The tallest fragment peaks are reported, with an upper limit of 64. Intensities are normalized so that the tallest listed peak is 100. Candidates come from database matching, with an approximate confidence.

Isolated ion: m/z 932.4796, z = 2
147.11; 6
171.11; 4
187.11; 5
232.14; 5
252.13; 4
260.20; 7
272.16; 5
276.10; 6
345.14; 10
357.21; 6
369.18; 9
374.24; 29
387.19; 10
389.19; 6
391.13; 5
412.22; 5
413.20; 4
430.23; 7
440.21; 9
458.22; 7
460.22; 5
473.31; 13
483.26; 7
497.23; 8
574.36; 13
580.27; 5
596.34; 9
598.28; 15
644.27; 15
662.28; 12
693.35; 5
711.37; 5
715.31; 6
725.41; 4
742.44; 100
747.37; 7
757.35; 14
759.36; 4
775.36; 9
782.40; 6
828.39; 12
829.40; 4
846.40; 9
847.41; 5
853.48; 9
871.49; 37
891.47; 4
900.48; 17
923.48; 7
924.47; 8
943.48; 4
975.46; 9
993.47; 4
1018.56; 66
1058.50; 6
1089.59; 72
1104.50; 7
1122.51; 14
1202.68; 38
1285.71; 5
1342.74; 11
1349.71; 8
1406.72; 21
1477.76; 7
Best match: LGTDAGM[+15.9949]LAFEPATVNIK 0.99
Modified residues: oxidation on M7
Elemental formula: C82H134N20O27S
Theoretical neutral mass: 1862.9448 Da
Precursor error: -0.1 ppm
Explained intensity: 89%
Cleavages seen: 15 of 17
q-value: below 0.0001
Precursor neutral mass: 1862.945 Da
Peak assignments:
147.11	y1
171.11	b2
260.20	y2
272.16	b3
276.10	int(AGM[+15.9949])
345.14	int(GTDA)
357.21	y3-NH3
369.18	b4-H2O
374.24	y3
387.19	b4
389.19	int(AGM[+15.9949]L)
391.13	int(DAGM[+15.9949])
430.23	a5
440.21	b5-H2O
458.22	b5
473.31	y4
483.26	int(PATVN)
497.23	b6-H2O
574.36	y5
596.34	int(PATVNI)
598.28	b7-CH4SO
644.27	b7-H2O
662.28	b7
711.37	b8-CH4SO
725.41	y7-NH3
742.44	y7
747.37	a8
757.35	b8-H2O
775.36	b8
828.39	b9-H2O
846.40	b9
853.48	y8-H2O
871.49	y8
900.48	precursor-CH4SO²⁺
923.48	precursor-H2O²⁺
975.46	b10-H2O
993.47	b10
1018.56	y9
1089.59	y10
1104.50	b11-H2O
1122.51	b11
1202.68	y11
1285.71	y12-CH4SO
1342.74	y13-CH4SO
1349.71	y12
1406.72	y13
1477.76	y14

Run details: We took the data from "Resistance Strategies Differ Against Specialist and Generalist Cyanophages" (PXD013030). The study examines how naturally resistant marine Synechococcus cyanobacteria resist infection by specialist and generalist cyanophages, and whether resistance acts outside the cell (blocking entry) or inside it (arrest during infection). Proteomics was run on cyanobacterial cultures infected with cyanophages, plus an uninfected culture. The sample: organism: Synechococcus; treatment: uninfected. The sample was digested using trypsin. Mass spectrometer Q Exactive, fragmentation HCD.